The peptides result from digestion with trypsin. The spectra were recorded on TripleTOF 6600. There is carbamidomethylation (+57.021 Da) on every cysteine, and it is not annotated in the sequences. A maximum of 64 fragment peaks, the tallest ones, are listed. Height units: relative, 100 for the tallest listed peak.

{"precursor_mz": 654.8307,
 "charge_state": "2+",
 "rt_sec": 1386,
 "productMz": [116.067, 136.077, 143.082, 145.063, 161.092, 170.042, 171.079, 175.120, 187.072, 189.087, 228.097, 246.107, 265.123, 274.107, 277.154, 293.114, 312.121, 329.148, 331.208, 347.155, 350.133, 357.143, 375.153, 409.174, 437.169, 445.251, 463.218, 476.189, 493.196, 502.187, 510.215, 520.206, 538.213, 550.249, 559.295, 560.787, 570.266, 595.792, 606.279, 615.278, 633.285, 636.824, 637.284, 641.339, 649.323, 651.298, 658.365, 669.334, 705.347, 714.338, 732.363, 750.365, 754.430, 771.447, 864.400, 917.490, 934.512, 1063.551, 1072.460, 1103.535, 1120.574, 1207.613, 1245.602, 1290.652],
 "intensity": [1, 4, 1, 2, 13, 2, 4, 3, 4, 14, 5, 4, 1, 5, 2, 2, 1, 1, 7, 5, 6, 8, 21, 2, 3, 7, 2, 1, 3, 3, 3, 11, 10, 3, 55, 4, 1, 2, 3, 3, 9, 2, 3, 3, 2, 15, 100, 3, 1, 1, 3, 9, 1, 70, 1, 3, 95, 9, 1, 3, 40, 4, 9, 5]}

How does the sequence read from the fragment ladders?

The precursor ion (m/z 654.8307, charge 2+) has a neutral mass of 1307.647 Da.

y series from the C-terminal end, starting value H2O + H+ (19.018):
y1 175.120: +156.102 = R
y ion 331.208: +156.088 = a gap (could be R, or G + V, in either order)
y ion 445.251: +114.043 = N
y ion 559.295: +114.044 = N
y ion 658.365: +99.070 = V
y ion 771.447: +113.082 = L/I
y ion 934.512: +163.065 = Y
y ion 1063.551: +129.039 = E
y ion 1120.574: +57.023 = G
y ion 1207.613: +87.039 = S
Subtract the last y ion from the whole peptide (MH+): 101.04 = T

b-ion ladder, read starting at the N-terminus, from a single proton (1.007):
b2 189.087: +188.080 = a gap (could be G + M, or S + T, in either order)
b3 246.107: +57.020 = G
b4 375.153: +129.046 = E
b5 538.213: +163.060 = Y
b6 651.298: +113.085 = L/I
b7 750.365: +99.067 = V
b8 864.400: +114.035 = N

That gives TSGEYLVNN[gap 156.088]R; these steps do not settle the rest. L = Leu or Ile.

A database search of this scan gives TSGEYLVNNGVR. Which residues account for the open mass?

156.088 = GV (calculated 156.090)
The peptide's calculated mass is 1307.647 Da.

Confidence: 99%
Ion assignments:
  136.077 immonium Y
  161.092 a2
  171.079 b2-H2O
  175.120 y1
  187.072 internal GE
  189.087 b2
  228.097 b3-H2O
  246.107 b3
  277.154 internal YL
  293.114 internal EY
  331.208 y3
  347.155 a4
  350.133 internal GEY
  357.143 b4-H2O
  375.153 b4
  437.169 internal SGEY
  445.251 y4
  463.218 internal GEYL
  510.215 a5
  520.206 b5-H2O
  538.213 b5
  559.295 y5
  560.787 y10(2+)
  595.792 y11-NH3(2+)
  633.285 b6-H2O
  641.339 y6-NH3
  651.298 b6
  658.365 y6
  732.363 b7-H2O
  750.365 b7
  754.430 y7-NH3
  771.447 y7
  864.400 b8
  917.490 y8-NH3
  934.512 y8
  1063.551 y9
  1103.535 y10-NH3
  1120.574 y10
  1207.613 y11